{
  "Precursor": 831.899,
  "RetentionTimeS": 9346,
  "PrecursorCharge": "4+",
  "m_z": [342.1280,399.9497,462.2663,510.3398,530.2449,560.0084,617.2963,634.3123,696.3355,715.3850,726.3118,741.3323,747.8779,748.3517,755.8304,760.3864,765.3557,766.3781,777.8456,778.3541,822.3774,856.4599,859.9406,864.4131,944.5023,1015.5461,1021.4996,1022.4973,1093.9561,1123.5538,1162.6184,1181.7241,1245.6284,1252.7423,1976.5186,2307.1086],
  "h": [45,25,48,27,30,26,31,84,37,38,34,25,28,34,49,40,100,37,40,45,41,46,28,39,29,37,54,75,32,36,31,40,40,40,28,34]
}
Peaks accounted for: y4 (462.2663), y6 +GD (634.3123), y7 +M (765.3557), y8 +V (864.4131), y10 +GT (1022.4973), y11 +T (1123.5538), y6-NH3 (617.2963), int PED (342.1280), int PMMAV (530.2449)
Peptide call: ASPVLLEPMMAVEVETPEDYTGTVMGDLSSR, possible, 60%

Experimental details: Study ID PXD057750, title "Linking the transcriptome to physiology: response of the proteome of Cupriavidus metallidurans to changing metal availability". The sample was taken from Cupriavidus metallidurans CH34. Digest: trypsin. Recorded with HCD fragmentation (instrument: Orbitrap Exploris 480).